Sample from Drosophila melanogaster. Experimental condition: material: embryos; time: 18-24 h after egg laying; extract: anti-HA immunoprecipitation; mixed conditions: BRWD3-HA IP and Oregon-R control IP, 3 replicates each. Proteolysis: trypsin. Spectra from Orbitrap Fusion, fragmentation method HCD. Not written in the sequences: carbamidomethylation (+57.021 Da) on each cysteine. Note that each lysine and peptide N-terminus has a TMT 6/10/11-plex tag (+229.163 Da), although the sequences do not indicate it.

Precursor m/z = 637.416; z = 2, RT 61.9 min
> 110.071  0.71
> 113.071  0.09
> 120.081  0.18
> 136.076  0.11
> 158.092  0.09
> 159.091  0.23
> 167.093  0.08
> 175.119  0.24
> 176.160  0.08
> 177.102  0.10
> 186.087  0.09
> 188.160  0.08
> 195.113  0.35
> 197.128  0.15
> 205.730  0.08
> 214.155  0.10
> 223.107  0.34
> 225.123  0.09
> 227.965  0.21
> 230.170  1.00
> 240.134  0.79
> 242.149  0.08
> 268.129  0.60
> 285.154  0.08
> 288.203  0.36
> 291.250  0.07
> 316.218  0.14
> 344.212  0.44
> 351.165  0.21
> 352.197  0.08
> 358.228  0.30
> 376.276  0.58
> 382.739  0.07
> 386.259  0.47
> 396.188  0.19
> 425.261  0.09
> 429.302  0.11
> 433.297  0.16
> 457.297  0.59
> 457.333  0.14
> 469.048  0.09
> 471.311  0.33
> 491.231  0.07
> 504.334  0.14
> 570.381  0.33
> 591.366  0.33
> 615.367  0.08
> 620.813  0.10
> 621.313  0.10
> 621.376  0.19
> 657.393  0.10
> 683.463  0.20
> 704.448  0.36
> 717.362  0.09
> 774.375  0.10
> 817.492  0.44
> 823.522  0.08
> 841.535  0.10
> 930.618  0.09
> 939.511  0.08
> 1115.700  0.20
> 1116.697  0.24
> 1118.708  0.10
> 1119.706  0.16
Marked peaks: y1 = 376.28; y2 = 433.30; y3 = 504.33; y4 = 591.37; y5 = 704.45; y7 = 930.62; b1 = 344.21; b2 = 457.30; b3 = 570.38; b4 = 683.46; b6 = 841.54; b6-H2O = 823.52; a1 = 316.22; a2 = 429.30; tag ion = 230.17
Assignment: NLILSAGK, 99%
Elemental formula: C52[13C]8H106N12[15N]2O15 | Calculated mass: 1272.8171 Da | Intensity explained: 33% | Bond coverage: 7 of 7 | Organism: Drosophila melanogaster | Order not fixed by the main ion series: none